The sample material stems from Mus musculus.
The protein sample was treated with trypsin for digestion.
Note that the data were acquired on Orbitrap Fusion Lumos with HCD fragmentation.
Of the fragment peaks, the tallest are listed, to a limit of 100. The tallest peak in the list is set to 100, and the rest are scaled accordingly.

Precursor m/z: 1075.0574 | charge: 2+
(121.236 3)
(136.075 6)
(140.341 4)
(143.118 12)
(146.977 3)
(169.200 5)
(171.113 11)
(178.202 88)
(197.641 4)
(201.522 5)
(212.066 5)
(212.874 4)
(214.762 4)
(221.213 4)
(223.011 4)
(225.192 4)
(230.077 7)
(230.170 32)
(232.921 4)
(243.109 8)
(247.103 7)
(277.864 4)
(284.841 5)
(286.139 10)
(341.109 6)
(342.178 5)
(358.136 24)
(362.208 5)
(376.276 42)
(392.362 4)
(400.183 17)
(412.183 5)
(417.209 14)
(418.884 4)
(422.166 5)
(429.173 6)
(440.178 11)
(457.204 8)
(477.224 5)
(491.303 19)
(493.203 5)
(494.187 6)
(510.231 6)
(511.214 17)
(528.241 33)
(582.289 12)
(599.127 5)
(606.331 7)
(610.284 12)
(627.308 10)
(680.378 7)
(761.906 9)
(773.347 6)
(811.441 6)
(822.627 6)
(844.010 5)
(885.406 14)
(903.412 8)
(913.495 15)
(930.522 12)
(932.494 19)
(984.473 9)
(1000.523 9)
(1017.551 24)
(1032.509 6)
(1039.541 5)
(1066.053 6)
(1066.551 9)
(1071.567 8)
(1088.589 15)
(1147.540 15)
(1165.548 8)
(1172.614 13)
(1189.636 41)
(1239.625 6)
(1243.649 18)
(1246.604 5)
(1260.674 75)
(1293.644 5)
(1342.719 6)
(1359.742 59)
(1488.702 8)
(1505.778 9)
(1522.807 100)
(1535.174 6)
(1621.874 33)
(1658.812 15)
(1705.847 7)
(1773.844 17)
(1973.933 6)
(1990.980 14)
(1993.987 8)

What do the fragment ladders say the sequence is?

Precursor record: m/z 1075.0574 | charge 2+ | neutral mass 2148.100 Da.

The y-ion series, read from the C-terminus, with a start of 19.018 (water plus a proton):
y1 376.276: +357.258 = K(+229.16)
y2 491.303: +115.027 = D
y3 606.331: +115.028 = D
y(n) 930.522: +324.191 = a stretch of undetermined residues
y(n) 1017.551: +87.029 = S
y(n) 1088.589: +71.038 = A
y(n) 1189.636: +101.047 = T
y(n) 1260.674: +71.038 = A
y(n) 1359.742: +99.068 = V
y(n) 1522.807: +163.065 = Y
y(n) 1621.874: +99.067 = V
MH+ minus the last y ion: 527.23 = a stretch of undetermined residues

Take a proton (1.007) as the start and read the b series from the N-terminus:
b2 171.113: +170.106 = perhaps A + V, or G + L/I (order unknown)
b3 286.139: +115.026 = D
b4 400.183: +114.044 = N
b5 528.241: +128.058 = Q
b6 627.308: +99.067 = V
b(n) 1658.812: +1031.504 = a stretch of undetermined residues
b(n) 1773.844: +115.032 = D
Last b ion to MH+ minus water: 357.25 = K(+229.16)

Reading, N- to C-terminus: <170.106>DNQVYVATAS<324.191>DDK(+229.16) (unresolved stretches are given as masses).

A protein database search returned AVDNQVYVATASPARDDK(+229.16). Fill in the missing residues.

170.106: AV, 170.106 by calculation
324.191: PAR, 324.191 by calculation
Peptide mass: 2148.101 Da (calculated).

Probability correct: 0.99
Ion assignments: 136.075: imm(Y) | 143.118: a2 | 171.113: b2 | 230.077: internal-DN | 230.170: cleaved tag | 243.109: internal-NQ | 286.139: b3 | 342.178: internal-NQV | 358.136: internal-DNQ | 362.208: internal-VYV | 376.276: y1 | 400.183: b4 | 457.204: internal-VDNQ | 491.303: y2 | 510.231: b5-H2O | 511.214: b5-NH3 | 528.241: b5 | 606.331: y3 | 610.284: b6-NH3 | 627.308: b6 | 680.378: y11^2+ | 761.906: y12^2+ | 773.347: b7-NH3 | 811.441: y13^2+ | 913.495: y6-NH3 | 930.522: y6 | 932.494: y15^2+ | 1000.523: y7-NH3 | 1017.551: y7 | 1039.541: y17^2+ | 1066.053: precursor-H2O^2+ | 1066.551: precursor-NH3^2+ | 1071.567: y8-NH3 | 1088.589: y8 | 1172.614: y9-NH3 | 1189.636: y9 | 1243.649: y10-NH3 | 1260.674: y10 | 1342.719: y11-NH3 | 1359.742: y11 | 1505.778: y12-NH3 | 1522.807: y12 | 1621.874: y13 | 1658.812: b16 | 1773.844: b17